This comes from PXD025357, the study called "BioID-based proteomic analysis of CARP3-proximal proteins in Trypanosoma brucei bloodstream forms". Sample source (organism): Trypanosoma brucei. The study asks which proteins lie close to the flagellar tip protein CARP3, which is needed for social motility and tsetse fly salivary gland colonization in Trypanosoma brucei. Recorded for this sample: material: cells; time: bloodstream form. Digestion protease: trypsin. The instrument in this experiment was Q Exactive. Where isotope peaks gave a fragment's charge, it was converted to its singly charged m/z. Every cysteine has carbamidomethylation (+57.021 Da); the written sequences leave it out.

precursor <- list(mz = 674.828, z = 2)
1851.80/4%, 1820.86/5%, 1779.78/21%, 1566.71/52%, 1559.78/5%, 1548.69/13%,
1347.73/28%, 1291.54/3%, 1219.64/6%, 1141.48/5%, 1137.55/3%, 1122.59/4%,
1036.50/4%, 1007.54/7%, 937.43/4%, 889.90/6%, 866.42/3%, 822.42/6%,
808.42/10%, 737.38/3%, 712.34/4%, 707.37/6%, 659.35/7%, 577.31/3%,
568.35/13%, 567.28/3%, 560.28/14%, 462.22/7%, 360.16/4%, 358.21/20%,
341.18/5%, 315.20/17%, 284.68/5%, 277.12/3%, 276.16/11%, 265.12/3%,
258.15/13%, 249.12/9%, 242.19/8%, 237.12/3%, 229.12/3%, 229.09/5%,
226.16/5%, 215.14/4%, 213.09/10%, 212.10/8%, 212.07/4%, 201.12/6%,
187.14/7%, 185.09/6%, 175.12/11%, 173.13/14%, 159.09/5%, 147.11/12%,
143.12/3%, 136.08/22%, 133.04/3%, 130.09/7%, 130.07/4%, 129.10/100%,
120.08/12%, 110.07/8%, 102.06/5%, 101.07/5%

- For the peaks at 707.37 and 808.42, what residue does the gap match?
  Observed difference: 101.05. Matching residue: threonine (T). Residue mass: 101.05.

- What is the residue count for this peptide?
  11 amino acid residues.

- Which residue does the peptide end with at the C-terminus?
  Lysine, symbol K.

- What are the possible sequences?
  EFTYTYSVPNK
Assignment confidence: near certain

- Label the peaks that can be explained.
  147.11 [y1 +K], 358.21 [y3 +PN], 707.37 [y6 +YSV], 808.42 [y7 +T], 277.12 [b2 +EF], 129.10 [y1-H2O], 130.09 [y1-NH3], 341.18 [y3-NH3], 360.16 [b3-H2O], 102.06 [a1], 249.12 [a2], 120.08 [imm. F], 136.08 [imm. Y]

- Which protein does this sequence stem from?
  Dynein assembly factor 3, axonemal (Tb11.47.0028, Q387D1), residues 313 to 323.